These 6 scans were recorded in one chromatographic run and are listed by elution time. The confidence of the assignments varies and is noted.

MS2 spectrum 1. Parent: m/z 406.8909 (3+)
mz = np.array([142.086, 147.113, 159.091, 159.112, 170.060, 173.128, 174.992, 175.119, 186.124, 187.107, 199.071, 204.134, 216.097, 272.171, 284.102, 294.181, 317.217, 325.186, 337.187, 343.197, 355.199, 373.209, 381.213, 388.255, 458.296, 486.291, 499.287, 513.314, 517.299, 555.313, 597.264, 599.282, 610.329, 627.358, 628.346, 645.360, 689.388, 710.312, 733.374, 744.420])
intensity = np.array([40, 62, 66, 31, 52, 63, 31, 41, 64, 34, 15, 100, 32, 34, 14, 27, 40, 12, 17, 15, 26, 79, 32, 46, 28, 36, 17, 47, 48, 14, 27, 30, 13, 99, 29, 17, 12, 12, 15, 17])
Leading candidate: K(cm)SVLSEEALGK (moderate, 75%)
Peak assignments: 204.134: y2, 373.209: b3, 186.124: y2-H2O, 147.113: y1, 517.299: y5, 388.255: y4, 317.217: y3, 486.291: b4, 187.107: b3(2+), 159.112: y3(2+), 458.296: a4, 355.199: b3-H2O, 499.287: y5-H2O, 733.374: y7, 555.313: b5-H2O

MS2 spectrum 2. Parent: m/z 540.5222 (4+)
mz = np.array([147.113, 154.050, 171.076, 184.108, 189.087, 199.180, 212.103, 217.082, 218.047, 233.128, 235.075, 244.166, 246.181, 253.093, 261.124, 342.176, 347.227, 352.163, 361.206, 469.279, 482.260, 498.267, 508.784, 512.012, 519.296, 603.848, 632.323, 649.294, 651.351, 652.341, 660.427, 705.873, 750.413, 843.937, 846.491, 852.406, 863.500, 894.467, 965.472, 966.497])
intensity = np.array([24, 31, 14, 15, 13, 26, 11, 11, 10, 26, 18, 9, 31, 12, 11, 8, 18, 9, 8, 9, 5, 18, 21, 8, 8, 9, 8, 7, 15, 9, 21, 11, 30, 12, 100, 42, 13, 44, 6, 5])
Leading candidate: NPPYFEGM(ox)ALKPEAVHDVK isolated at M+1 (very strong, 99%)
Monoisotopic mass: 2157.0565 Da | Cleavages seen: 8 of 18 | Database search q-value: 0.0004 | Residues the ladder does not order: N1-P2, P3-E6, G7-M8, A9-K11, P12-V15
Peak assignments: 894.467: y8, 246.181: y2, 147.113: y1, 498.267: y4, 651.351: y6-NH3, 184.108: a2, 705.873: y13(2+), 212.103: b2, 603.848: y11(2+), 352.163: internal VHD, 361.206: y3, 649.294: internal PEAVHD, 965.472: y17-NH3(2+)

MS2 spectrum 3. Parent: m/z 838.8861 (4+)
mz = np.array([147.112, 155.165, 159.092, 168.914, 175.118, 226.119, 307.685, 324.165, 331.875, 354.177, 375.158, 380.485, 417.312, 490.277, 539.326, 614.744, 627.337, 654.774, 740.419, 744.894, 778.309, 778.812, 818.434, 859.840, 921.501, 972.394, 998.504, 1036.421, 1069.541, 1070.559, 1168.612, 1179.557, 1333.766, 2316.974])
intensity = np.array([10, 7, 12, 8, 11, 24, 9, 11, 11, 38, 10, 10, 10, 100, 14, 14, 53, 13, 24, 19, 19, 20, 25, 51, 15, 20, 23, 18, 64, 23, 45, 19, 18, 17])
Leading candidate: AAC(cam)FEHHESWAGN(deam)GYPQQLVAEEIHPFAR (moderate, 65%)
Peak assignments: 490.277: y4, 1069.541: y9, 627.337: y5, 859.840: b15(2+), 1168.612: y10, 354.177: internal PQQ, 740.419: y6, 226.119: internal PQ, 998.504: y8, 778.812: b14(2+) M+1, 972.394: b17(2+), 778.309: b14(2+), 1036.421: b18(2+), 159.092: W immonium, 175.118: y1

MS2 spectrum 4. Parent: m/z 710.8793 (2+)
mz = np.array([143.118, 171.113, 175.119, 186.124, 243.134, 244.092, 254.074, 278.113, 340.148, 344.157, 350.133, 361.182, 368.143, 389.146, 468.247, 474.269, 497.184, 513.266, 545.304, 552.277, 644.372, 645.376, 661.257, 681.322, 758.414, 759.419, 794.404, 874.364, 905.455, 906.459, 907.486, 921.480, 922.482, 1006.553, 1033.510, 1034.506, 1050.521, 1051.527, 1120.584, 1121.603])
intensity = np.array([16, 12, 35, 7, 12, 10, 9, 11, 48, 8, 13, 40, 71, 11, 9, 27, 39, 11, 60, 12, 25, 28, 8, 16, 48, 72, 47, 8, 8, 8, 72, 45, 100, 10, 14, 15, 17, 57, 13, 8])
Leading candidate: GIENVIIEEFTR isolated at M+1 (very strong, 99%)
Monoisotopic mass: 1418.7405 Da | Cleavages seen: 7 of 11 | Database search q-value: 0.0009 | Residues the ladder does not order: G1-I2, E3-N4, E9-T11
Peak assignments: 907.486: y7, 794.404: y6, 175.119: y1, 143.118: a2, 681.322: y5, 171.113: b2, 552.277: y4, 513.266: b5, 1006.553: y8

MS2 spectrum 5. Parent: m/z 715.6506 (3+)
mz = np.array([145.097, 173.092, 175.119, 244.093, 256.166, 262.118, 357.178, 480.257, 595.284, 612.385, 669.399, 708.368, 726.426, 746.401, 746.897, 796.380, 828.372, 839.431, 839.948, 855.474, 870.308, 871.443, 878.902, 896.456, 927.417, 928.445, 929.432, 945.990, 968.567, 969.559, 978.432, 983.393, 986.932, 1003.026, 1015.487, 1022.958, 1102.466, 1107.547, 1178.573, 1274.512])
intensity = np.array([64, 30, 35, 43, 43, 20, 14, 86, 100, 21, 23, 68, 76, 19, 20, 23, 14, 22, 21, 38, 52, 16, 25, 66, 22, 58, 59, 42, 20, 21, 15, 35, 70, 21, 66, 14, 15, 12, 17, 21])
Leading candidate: TADTTQDDLFSGYLDSFAR + a sodium ion in place of a proton (+21.982 Da) (site open) (strong, 90%)
Peak assignments: 595.284: y5, 480.257: y4, 986.932: y17(2+), 708.368: y6, 1015.487: y9, 145.097: a2, 928.445: y8, 870.308: b8, 244.093: internal QD, 175.119: y1, 983.393: b9, 173.092: b2, 878.902: y15(2+), 1274.512: b12, 828.372: y14(2+)

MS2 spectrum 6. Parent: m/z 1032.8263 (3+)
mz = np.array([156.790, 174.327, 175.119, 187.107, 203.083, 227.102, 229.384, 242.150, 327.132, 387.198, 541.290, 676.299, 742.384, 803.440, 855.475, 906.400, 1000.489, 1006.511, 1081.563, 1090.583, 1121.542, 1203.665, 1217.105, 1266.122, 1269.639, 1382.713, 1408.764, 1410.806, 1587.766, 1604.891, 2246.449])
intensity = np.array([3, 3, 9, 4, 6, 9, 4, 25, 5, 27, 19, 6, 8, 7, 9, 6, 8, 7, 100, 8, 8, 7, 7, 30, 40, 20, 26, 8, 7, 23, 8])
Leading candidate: AMTDSGLMVDVDSNYLLGMPEIQVQPDR isolated at M+2 (strong, 90%)
Monoisotopic mass: 3093.4457 Da | Cleavages seen: 10 of 27 | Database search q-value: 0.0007 | Residues the ladder does not order: A1-M2, T3-L7, M8-V9, D10-L16, G18-M19, P20-E21, Q23-Q25, P26-D27
Peak assignments: 1081.563: y9, 1269.639: y11, 387.198: y3, 242.150: internal IQ, 1382.713: y12, 541.290: y9(2+), 855.475: y7, 227.102: internal PE, 175.119: y1, 742.384: y6, 906.400: b9, 676.299: b7, 203.083: b2

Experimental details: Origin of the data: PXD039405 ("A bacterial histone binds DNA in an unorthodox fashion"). Experimental condition: organism: Bdellovibrio bacteriovorus; material: cells; extract: whole cell extract; method: Q Exactive, HCD, 120 min gradient. Cleavage enzyme: trypsin. Note that fragmentation was by HCD.